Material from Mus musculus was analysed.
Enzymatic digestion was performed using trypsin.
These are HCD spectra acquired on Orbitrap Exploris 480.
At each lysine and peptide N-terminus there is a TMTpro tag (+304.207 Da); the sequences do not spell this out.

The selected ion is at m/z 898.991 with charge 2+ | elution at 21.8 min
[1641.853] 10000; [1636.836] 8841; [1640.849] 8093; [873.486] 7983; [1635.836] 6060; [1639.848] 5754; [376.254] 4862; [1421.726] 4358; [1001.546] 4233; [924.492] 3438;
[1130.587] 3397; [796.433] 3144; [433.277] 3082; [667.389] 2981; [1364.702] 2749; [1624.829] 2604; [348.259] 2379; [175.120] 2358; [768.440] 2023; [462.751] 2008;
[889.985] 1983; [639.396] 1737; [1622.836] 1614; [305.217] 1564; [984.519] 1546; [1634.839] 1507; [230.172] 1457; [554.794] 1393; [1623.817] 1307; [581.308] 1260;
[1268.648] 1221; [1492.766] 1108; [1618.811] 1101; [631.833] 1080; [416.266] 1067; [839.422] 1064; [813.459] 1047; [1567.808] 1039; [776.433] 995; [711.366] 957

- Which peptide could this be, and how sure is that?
  AGPHEQPSATTLQR
Estimated confidence: 99%
Other candidates: none found

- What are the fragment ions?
  175.120 -> y1; 305.217 -> intact tag; 348.259 -> a1; 376.254 -> b1; 416.266 -> y3; 433.277 -> b2; 554.794 -> b8++; 581.308 -> b9-H2O++; 631.833 -> b10-H2O++; 639.396 -> a4; 667.389 -> b4; 711.366 -> y13++; 768.440 -> a5; 776.433 -> y7; 796.433 -> b5; 873.486 -> y8; 889.985 -> precursor-H2O++; 924.492 -> b6; 984.519 -> y9-NH3; 1001.546 -> y9; 1130.587 -> y10; 1364.702 -> y12; 1421.726 -> y13

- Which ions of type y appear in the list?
  y1, y3, y7, y8, y9, y10, y12 and y13.

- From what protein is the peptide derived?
  Protein MTSS 2 (Mtss2, Q6P9S0), residues 344 to 357.